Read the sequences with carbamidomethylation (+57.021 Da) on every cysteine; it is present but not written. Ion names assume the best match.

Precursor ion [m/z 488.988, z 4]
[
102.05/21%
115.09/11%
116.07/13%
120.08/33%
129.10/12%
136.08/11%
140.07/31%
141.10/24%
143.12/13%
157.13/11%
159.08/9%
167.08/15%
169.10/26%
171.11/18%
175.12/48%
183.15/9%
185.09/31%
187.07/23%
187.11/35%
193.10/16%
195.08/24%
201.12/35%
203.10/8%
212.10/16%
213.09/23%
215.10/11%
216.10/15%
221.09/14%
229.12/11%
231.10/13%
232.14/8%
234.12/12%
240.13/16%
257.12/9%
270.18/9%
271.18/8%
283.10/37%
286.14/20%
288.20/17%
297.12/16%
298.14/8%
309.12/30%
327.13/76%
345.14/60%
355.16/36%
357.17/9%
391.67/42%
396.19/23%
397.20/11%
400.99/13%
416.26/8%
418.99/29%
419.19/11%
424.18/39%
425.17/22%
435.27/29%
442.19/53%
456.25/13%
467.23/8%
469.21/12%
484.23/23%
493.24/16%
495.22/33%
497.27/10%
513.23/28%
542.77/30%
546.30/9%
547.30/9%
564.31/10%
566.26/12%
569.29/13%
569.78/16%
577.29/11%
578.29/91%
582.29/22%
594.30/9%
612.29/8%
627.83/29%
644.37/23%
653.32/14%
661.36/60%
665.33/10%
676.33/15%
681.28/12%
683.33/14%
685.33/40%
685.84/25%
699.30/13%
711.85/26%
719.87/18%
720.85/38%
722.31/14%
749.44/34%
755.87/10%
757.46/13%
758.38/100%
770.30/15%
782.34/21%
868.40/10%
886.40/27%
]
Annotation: none made
Candidates: unassigned

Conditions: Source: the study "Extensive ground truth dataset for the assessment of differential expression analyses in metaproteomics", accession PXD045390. The proteins underwent trypsin digestion. Instrument = Orbitrap Exploris 480; fragmentation = HCD.